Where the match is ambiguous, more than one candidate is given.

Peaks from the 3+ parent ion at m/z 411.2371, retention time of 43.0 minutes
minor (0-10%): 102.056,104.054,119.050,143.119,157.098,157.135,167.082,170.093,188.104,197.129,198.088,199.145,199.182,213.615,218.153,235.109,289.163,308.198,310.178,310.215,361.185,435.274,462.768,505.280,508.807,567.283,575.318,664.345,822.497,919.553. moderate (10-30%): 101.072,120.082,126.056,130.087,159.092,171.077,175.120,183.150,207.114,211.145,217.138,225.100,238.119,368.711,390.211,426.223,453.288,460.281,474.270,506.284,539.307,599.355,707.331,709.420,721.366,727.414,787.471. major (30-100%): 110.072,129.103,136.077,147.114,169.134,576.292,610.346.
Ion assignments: 175.12: y_1; 289.16: y_2; 426.22: y_3; 213.62: y_3++; 539.31: y_4; 610.35: y_5; 709.42: y_6; 822.50: y_7; 919.55: y_8; 460.28: y_8++; 508.81: y_9++; 198.09: b_2-H2O; 505.28: b_5-H2O; 101.07: a_1; 188.10: a_2; 308.20: internal PPL; 310.22: internal PLV; 110.07: Imm-H
Match: QSPPLVALHNR
Reliability: 0.99
Lower-ranked matches: none
Mods: none
Theoretical neutral mass: 1230.6833 Da
Error: +5.0 ppm
Cleavages seen: 9 of 10
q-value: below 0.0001
Protein's organism: Candida albicans
Precursor neutral mass: 1230.689 Da
Residues whose order the peaks leave open: Q1-S2

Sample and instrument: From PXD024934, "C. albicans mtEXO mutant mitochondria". The biological material was derived from Candida albicans. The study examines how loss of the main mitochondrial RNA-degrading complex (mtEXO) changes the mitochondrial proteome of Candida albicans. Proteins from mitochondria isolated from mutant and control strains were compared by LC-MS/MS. Recorded for this sample: material: isolated mitochondria; extract: FASP trypsin digest. Enzyme used for proteolysis: trypsin. Precursors were fragmented using HCD; instrument: LTQ Orbitrap Elite.